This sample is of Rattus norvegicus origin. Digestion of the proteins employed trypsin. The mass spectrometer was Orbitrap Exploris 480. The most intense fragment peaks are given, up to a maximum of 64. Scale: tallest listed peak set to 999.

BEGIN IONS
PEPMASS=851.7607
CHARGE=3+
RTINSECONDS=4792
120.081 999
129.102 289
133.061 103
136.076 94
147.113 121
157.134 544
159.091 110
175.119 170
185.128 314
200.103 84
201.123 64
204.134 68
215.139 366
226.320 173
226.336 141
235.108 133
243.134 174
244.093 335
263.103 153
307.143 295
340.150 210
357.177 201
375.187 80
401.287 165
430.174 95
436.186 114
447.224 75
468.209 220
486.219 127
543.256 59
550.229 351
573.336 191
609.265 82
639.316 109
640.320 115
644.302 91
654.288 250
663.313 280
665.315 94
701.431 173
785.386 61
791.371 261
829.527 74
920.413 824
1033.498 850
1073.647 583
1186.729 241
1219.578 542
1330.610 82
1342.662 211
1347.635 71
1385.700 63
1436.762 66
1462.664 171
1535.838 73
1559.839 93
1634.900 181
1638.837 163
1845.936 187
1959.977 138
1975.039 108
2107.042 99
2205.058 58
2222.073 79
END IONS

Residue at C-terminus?
Arginine [R].

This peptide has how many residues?
22 amino acid residues.

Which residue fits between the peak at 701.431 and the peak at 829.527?
The peaks are 128.096 apart, matching lysine (K) with residue mass 128.095.

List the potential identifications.
ALFDFNGNDEEDLPFKKGDILR - near certain, 99%

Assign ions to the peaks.
120.08 Imm-F
1073.65 y_9+
157.13 a_2+
185.13 b_2+
1186.73 y_10+
573.34 y_5+
1845.94 y_16+
701.43 y_6+
175.12 y_1+
401.29 y_3+
1959.98 y_17+
2107.04 y_18+
1559.84 y_13+
2222.07 y_19+
447.22 b_4+
829.53 y_7+
2205.06 y_19-NH3+

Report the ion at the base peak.
The ion Imm-F accounts for m/z 120.081: the immonium ion of phenylalanine.

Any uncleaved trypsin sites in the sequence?
The number of missed sites is 2: after K16 and K17.